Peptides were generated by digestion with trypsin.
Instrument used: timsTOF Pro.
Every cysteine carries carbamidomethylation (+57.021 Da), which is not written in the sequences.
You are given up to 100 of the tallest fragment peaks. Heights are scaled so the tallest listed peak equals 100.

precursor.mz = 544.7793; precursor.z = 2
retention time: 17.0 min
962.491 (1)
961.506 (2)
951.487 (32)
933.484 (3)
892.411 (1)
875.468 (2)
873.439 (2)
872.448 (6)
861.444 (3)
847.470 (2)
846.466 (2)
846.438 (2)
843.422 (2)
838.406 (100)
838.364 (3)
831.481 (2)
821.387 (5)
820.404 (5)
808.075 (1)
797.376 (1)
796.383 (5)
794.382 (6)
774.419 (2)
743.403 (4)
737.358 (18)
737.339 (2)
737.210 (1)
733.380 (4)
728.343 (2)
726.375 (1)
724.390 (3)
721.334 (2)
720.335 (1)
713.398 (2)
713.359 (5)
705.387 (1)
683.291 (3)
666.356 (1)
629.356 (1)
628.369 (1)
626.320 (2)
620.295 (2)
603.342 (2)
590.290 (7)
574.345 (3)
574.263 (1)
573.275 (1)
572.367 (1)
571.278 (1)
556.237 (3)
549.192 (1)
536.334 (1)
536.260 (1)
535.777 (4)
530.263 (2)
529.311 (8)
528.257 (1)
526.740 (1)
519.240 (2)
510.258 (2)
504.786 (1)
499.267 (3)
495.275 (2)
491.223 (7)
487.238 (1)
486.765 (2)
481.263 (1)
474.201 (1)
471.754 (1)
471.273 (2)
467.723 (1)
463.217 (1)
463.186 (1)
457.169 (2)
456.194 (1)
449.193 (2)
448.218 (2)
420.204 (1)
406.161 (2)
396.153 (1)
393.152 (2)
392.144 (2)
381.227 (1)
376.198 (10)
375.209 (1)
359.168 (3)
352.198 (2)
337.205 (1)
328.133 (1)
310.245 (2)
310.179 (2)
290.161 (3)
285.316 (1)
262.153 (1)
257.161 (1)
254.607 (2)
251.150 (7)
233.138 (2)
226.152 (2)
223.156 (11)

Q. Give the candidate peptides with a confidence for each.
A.
1) HITFVDNSR [confident]

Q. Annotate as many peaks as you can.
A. 223.156 [a2]; 233.138 [b2-H2O]; 251.150 [b2]; 262.153 [y2]; 352.198 [b3]; 359.168 [y3-NH3]; 376.198 [y3]; 463.217 [internal-TFVD]; 471.273 [a4]; 474.201 [y4-NH3]; 481.263 [b4-H2O]; 491.223 [y4]; 499.267 [b4]; 535.777 [p-H2O++]; 536.260 [p-NH3++]; 590.290 [y5]; 713.359 [b6]; 720.335 [y6-NH3]; 737.358 [y6]; 820.404 [y7-H2O]; 821.387 [y7-NH3]; 838.406 [y7]; 933.484 [y8-H2O]; 951.487 [y8]

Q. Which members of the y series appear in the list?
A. y2, y3, y4, y5, y6, y7 and y8.